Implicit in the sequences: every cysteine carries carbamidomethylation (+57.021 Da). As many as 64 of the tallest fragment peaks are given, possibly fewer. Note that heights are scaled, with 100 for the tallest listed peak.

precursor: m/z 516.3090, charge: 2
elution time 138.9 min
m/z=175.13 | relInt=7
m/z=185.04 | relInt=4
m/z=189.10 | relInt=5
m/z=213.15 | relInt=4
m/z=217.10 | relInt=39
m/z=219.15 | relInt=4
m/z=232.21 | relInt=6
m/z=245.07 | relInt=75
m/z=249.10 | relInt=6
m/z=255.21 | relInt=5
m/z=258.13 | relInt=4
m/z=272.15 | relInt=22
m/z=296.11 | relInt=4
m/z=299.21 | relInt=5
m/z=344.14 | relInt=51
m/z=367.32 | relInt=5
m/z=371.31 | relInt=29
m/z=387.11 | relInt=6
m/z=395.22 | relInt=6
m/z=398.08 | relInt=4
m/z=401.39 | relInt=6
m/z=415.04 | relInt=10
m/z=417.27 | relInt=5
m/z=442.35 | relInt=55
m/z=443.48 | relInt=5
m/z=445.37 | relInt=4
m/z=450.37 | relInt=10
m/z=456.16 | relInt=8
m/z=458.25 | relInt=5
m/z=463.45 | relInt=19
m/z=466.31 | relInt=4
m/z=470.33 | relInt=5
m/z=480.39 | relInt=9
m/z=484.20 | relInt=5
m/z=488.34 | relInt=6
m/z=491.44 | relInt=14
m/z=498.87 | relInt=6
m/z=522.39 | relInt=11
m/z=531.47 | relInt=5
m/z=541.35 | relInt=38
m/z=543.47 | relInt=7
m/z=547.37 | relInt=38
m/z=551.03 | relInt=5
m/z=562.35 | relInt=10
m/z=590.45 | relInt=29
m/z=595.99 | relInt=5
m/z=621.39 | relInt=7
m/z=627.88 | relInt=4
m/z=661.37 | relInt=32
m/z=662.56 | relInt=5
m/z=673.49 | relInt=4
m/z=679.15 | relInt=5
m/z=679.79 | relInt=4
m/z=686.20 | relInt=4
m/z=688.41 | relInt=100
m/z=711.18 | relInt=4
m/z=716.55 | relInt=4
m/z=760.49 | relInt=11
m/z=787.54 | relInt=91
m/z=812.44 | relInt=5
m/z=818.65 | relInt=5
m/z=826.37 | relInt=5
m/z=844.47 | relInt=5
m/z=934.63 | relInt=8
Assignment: PFVFVAVPR, high
Molecular formula: C52H78N12O10 | Calculated monoisotopic mass: 1030.5964 Da | Precursor mass error: +6.8 ppm | Share of listed intensity explained: 68% | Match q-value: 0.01
Annotation:
m/z=175.13 | relInt=7 | ann=y1
m/z=185.04 | relInt=4 | ann=unknown
m/z=189.10 | relInt=5 | ann=unknown
m/z=213.15 | relInt=4 | ann=unknown
m/z=217.10 | relInt=39 | ann=a2
m/z=219.15 | relInt=4 | ann=unknown
m/z=232.21 | relInt=6 | ann=unknown
m/z=245.07 | relInt=75 | ann=b2
m/z=249.10 | relInt=6 | ann=unknown
m/z=255.21 | relInt=5 | ann=y2-NH3
m/z=258.13 | relInt=4 | ann=unknown
m/z=272.15 | relInt=22 | ann=y2
m/z=296.11 | relInt=4 | ann=unknown
m/z=299.21 | relInt=5 | ann=unknown
m/z=344.14 | relInt=51 | ann=b3
m/z=367.32 | relInt=5 | ann=unknown
m/z=371.31 | relInt=29 | ann=y3
m/z=387.11 | relInt=6 | ann=unknown
m/z=395.22 | relInt=6 | ann=unknown
m/z=398.08 | relInt=4 | ann=unknown
m/z=401.39 | relInt=6 | ann=unknown
m/z=415.04 | relInt=10 | ann=unknown
m/z=417.27 | relInt=5 | ann=unknown
m/z=442.35 | relInt=55 | ann=y4
m/z=443.48 | relInt=5 | ann=y4 isotope
m/z=445.37 | relInt=4 | ann=unknown
m/z=450.37 | relInt=10 | ann=unknown
m/z=456.16 | relInt=8 | ann=unknown
m/z=458.25 | relInt=5 | ann=unknown
m/z=463.45 | relInt=19 | ann=unknown
m/z=466.31 | relInt=4 | ann=unknown
m/z=470.33 | relInt=5 | ann=unknown
m/z=480.39 | relInt=9 | ann=unknown
m/z=484.20 | relInt=5 | ann=unknown
m/z=488.34 | relInt=6 | ann=unknown
m/z=491.44 | relInt=14 | ann=b4
m/z=498.87 | relInt=6 | ann=unknown
m/z=522.39 | relInt=11 | ann=unknown
m/z=531.47 | relInt=5 | ann=unknown
m/z=541.35 | relInt=38 | ann=y5
m/z=543.47 | relInt=7 | ann=unknown
m/z=547.37 | relInt=38 | ann=unknown
m/z=551.03 | relInt=5 | ann=unknown
m/z=562.35 | relInt=10 | ann=a5
m/z=590.45 | relInt=29 | ann=b5
m/z=595.99 | relInt=5 | ann=unknown
m/z=621.39 | relInt=7 | ann=unknown
m/z=627.88 | relInt=4 | ann=unknown
m/z=661.37 | relInt=32 | ann=b6
m/z=662.56 | relInt=5 | ann=b6 isotope
m/z=673.49 | relInt=4 | ann=unknown
m/z=679.15 | relInt=5 | ann=unknown
m/z=679.79 | relInt=4 | ann=unknown
m/z=686.20 | relInt=4 | ann=unknown
m/z=688.41 | relInt=100 | ann=y6
m/z=711.18 | relInt=4 | ann=unknown
m/z=716.55 | relInt=4 | ann=unknown
m/z=760.49 | relInt=11 | ann=b7
m/z=787.54 | relInt=91 | ann=y7
m/z=812.44 | relInt=5 | ann=unknown
m/z=818.65 | relInt=5 | ann=unknown
m/z=826.37 | relInt=5 | ann=unknown
m/z=844.47 | relInt=5 | ann=unknown
m/z=934.63 | relInt=8 | ann=y8

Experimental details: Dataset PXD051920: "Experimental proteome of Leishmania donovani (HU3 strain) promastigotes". Taxonomy: Leishmania donovani. Sample conditions: strain: HU3; material: promastigote cells; time: mid-logarithmic growth phase; medium: RPMI with 10% fetal bovine serum and hemin. Protein digestion was performed with trypsin. Mass spectrometer used: LTQ Orbitrap Velos. Fragments were measured at unit resolution, so match them within 0.5 m/z.